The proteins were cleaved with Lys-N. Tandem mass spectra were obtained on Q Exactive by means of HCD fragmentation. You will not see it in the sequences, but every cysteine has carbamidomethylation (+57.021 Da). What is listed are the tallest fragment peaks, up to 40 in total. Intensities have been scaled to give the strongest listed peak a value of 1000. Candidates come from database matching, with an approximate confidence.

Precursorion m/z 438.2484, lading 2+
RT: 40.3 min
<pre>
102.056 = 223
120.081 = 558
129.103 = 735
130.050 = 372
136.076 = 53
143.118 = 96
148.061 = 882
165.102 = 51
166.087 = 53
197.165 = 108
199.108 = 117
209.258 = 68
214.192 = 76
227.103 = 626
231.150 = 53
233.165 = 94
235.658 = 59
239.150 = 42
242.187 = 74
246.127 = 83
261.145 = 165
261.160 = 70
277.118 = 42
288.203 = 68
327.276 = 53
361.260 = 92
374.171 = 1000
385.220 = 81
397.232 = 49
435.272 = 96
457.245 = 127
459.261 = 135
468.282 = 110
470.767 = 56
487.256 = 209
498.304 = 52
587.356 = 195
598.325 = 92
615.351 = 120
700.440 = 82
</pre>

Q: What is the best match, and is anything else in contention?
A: KIPEFLE
Match confidence: near certain, 99%

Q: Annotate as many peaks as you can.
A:
102.056 → imm E
120.081 → imm F
130.050 → y1-H2O
148.061 → y1
214.192 → a2
242.187 → b2
261.145 → y2
374.171 → internal PEF
468.282 → b4
487.256 → internal IPEF
587.356 → a5
598.325 → b5-NH3
615.351 → b5

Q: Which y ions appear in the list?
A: y1 and y2.